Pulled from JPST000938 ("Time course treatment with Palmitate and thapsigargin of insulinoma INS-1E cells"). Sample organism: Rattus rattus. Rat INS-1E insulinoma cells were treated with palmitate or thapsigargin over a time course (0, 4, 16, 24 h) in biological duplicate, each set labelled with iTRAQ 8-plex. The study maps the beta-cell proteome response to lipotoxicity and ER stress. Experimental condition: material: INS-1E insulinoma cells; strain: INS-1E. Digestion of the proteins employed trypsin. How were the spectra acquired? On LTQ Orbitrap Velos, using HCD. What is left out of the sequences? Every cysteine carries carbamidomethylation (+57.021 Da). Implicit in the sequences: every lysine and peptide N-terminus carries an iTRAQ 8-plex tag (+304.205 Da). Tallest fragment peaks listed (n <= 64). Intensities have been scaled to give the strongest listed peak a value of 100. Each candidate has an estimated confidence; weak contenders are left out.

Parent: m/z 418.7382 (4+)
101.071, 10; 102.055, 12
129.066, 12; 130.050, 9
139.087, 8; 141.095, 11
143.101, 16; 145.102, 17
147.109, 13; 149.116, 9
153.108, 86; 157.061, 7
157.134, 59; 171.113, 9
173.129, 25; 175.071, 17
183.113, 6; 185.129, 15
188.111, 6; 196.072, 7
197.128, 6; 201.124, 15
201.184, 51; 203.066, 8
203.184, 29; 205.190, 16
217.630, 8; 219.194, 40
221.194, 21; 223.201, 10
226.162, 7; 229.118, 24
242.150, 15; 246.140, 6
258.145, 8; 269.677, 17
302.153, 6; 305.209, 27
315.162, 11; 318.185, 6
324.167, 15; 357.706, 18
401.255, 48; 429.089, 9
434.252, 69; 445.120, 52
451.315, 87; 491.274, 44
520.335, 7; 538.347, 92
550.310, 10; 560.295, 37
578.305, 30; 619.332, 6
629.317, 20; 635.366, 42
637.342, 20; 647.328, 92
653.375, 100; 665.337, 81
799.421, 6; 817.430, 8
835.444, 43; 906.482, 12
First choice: EGSSIGAIDSK
Posterior probability: 99%
Could also be: none close
Modified residues: only the fixed ones | Calculated mass: 1670.9300 Da | Backbone bonds with an ion: 9 of 10 | Precursor neutral mass: 1670.924 Da | Order taken from the database: I5-G6
Peak assignments: 653.38: y3, 647.33: b4-H2O, 538.35: y2, 451.32: y1, 665.34: b4, 434.25: b1, 157.13: AI-CO internal, 491.27: b2, 835.44: b6, 635.37: y3-H2O, 560.30: b3-H2O, 578.31: b3, 305.21: cleaved tag, 173.13: SI-CO internal, 229.12: ID internal, 637.34: a4, 269.68: y2++, 175.07: SS internal, 185.13: AI internal, 242.15: IGA internal, 201.12: SI internal, 906.48: b7, 129.07: GA internal, 102.06: imm. E, 550.31: a3, 101.07: GA-CO internal, 171.11: IG internal, 817.43: b6-H2O, 258.15: SIG internal, 203.07: DS internal, 520.34: y2-H2O, 226.16: y1++, 157.06: SS-H2O internal, 318.19: y3-H2O++, 183.11: SI-H2O internal